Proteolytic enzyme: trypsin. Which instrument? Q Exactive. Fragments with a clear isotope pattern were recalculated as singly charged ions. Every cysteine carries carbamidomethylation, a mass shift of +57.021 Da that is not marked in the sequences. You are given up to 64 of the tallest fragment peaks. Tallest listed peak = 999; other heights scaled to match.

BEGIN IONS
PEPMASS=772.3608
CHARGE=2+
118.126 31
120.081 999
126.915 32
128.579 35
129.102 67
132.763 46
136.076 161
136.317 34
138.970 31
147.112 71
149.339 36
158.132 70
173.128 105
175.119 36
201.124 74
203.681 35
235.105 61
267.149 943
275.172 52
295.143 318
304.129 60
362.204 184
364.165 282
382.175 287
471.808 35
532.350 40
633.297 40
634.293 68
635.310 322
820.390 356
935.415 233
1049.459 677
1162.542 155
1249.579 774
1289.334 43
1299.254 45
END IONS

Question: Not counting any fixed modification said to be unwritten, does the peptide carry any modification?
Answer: No reportable modification.

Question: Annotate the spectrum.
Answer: y1 = 147.112 | y2 = 275.172 | y3 = 362.204 | y5 = 635.310 | y7 = 820.390 | y8 = 935.415 | y9 = 1049.459 | y10 = 1162.542 | y11 = 1249.579 | b2 = 295.143 | b3 = 382.175 | y1-H2O = 129.102 | b3-H2O = 364.165 | a2 = 267.149 | SL-CO internal = 173.128 | SL internal = 201.124 | FS internal = 235.105 | F immonium = 120.081

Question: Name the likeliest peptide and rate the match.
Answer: FFSLNDGQSWSQK
Confidence in the match: almost certain, 99%

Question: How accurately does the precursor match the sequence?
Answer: The m/z calculates to 772.3624, so the error is -2.1 ppm.

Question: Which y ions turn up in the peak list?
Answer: y1, y2, y3, y5, y7, y8, y9, y10 and y11.

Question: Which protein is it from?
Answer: Nuclear receptor coactivator 3 (NCOA3, Q9Y6Q9), residues 304 to 316.

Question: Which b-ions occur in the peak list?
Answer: b2 and b3.